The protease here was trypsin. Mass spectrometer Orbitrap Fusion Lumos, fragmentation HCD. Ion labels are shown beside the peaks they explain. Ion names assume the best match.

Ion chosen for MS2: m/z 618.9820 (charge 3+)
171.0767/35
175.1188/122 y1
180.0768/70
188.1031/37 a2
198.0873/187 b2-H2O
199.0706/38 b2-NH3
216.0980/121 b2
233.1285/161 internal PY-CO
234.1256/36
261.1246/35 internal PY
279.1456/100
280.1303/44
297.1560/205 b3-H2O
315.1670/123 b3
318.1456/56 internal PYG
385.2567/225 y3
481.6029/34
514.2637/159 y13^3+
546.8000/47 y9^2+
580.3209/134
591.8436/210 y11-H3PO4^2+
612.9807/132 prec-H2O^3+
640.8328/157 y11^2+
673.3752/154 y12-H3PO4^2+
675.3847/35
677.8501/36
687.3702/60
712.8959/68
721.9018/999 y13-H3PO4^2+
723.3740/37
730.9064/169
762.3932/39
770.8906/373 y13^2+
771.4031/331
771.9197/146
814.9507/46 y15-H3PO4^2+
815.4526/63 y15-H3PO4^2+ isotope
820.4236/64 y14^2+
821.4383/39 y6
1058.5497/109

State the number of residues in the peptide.
16 residues long.

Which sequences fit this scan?
1. QSVPYGMATVIRS(ph)PLR - very high